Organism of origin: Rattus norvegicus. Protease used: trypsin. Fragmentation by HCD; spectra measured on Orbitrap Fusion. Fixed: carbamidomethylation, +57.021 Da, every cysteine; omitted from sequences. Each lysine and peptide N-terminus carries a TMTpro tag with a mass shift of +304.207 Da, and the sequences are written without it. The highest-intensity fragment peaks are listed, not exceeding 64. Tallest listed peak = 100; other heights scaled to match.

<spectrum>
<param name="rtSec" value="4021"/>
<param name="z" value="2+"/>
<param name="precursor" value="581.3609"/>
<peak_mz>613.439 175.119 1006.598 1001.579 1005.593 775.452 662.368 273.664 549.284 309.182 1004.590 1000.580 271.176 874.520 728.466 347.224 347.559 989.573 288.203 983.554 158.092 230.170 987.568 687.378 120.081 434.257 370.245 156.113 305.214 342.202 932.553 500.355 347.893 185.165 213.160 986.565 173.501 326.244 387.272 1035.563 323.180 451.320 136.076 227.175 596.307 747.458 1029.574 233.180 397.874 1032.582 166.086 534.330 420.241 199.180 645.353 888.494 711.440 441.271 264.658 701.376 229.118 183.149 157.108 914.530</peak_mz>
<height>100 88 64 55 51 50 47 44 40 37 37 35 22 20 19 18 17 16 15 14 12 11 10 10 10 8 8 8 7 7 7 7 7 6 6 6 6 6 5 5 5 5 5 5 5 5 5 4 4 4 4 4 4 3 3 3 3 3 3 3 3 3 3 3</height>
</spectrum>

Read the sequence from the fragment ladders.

Given a precursor m/z of 581.3609 and a charge of 2+, the neutral mass equals 1160.707 Da.

y series, read from the C-terminus, starting from water plus a proton (19.018):
y1 175.119: +156.101 = R
y2 288.203: +113.084 = L/I
y3 387.272: +99.069 = V
y4 500.355: +113.083 = L/I
y5 613.439: +113.084 = L/I
y6 728.466: +115.027 = D
The whole peptide (MH+) lies 433.25 above the last y ion, matching E with the terminal +304.21

b ions, from the N-terminus, starting at a proton (1.007):
b1 434.257: +433.250 = E with the terminal +304.21
b2 549.284: +115.027 = D
b3 662.368: +113.084 = L/I
b4 775.452: +113.084 = L/I
b5 874.520: +99.068 = V
MH+ less water exceeds the last b ion by 269.18, corresponding to a gap (could be L/I + R, in either order)

The match is EDLLVLR (calculated mass 1160.709 Da). The mass differences alone cannot distinguish L from I.

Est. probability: 0.99
Fragment ions: y1-H2O (157.11); y1-NH3 (158.09); y1 (175.12); internal LV-CO (185.17); internal LL-CO (199.18); internal LV (213.16); internal LL (227.18); internal DL (229.12); y2-NH3 (271.18); y2 (288.20); tag ion (305.21); internal LLV (326.24); internal DLL (342.20); y3-NH3 (370.25); y3 (387.27); b1 (434.26); internal DLLV (441.27); y4 (500.36); b2 (549.28); y5 (613.44); b3 (662.37); y6-NH3 (711.44); y6 (728.47); a4 (747.46); b4 (775.45); b5 (874.52)